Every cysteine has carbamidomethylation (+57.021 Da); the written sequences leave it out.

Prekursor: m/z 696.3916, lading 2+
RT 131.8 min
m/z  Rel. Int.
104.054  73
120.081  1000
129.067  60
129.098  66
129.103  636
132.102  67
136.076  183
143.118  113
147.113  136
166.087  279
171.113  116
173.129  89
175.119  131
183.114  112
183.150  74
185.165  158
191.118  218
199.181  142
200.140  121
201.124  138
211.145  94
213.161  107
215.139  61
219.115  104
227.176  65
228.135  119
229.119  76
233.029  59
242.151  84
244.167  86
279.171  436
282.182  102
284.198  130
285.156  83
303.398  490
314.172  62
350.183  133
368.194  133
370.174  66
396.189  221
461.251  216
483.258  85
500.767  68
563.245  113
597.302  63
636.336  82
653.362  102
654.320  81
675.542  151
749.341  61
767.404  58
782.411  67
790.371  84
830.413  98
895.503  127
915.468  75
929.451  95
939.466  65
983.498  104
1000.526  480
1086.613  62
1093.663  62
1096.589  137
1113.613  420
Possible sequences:
1. AFKNPSANLGLIF (very strong, 99%)
Mods: none
Calculated mass: 1390.7609 Da
Share of listed intensity explained: 42%
Backbone bonds with an ion: 6 of 12
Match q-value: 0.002
Precursor neutral mass: 1390.769 Da
Residues whose order the peaks leave open: A1-F2, K3-N4, P5-N8, L9-G10
What each peak is: 120.081 = F immonium; 1000.526 = b10; 279.171 = y2; 1113.613 = b11; 166.087 = y1; 191.118 = a2; 461.251 = b4; 1096.589 = b11-NH3; 350.183 = b7-NH3²⁺; 284.198 = internal LGL; 983.498 = b10-NH3; 219.115 = b2; 830.413 = b8; 483.258 = internal PSANL; 285.156 = internal NLG; 500.767 = b10²⁺; 370.174 = internal NPSA

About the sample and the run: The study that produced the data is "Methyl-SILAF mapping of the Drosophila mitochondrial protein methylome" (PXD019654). Organism of origin: Drosophila melanogaster. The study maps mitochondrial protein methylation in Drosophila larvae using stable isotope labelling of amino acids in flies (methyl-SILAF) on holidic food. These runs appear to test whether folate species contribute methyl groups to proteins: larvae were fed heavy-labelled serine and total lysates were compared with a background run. Peptides were produced with trypsin as the protease. Fragmentation by HCD.